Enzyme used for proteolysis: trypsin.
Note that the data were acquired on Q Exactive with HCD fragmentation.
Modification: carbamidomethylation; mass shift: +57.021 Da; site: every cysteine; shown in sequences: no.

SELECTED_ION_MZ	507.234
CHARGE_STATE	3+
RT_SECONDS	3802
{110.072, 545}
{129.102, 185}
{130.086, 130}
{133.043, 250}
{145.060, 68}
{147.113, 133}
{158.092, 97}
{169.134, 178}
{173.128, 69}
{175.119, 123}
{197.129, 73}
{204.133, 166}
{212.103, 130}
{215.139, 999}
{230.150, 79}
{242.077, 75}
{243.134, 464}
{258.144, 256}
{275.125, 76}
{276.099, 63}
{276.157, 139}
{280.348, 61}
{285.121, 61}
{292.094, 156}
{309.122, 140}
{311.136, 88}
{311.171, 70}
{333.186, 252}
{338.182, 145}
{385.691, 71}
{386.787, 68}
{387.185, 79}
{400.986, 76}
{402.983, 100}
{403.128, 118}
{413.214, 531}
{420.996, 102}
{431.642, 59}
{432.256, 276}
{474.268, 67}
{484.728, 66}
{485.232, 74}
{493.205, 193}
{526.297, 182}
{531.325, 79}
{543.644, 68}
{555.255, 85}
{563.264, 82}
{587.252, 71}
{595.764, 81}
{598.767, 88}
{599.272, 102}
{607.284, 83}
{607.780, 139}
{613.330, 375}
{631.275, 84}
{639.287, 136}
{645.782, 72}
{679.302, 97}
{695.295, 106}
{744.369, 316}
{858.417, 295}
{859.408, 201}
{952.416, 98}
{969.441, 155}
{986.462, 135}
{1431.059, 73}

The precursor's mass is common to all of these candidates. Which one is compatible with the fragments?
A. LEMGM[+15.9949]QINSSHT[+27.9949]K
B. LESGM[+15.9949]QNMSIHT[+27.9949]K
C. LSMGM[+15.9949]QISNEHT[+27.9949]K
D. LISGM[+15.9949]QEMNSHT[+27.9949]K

B
b and y ions matched: 5 for A, 12 for B, 3 for C and 3 for D.

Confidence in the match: 90%
Peaks accounted for: 110.072 = imm(H), 129.102 = y1-H2O, 130.086 = y1-NH3, 145.060 = int SG, 147.113 = y1, 215.139 = a2, 243.134 = b2, 258.144 = y2-H2O, 276.099 = int M[+15.9949]Q, 276.157 = y2, 292.094 = int SGM[+15.9949], 338.182 = int SIH, 387.185 = b4, 413.214 = y3, 484.728 = y8-H2O²⁺, 485.232 = y8-NH3²⁺, 526.297 = y4, 587.252 = y10-NH3²⁺, 595.764 = y10²⁺, 607.284 = y11-CH4SO²⁺, 613.330 = y5, 639.287 = y11²⁺, 695.295 = y12-NH3²⁺, 744.369 = y6, 858.417 = y7, 969.441 = y8-NH3, 986.462 = y8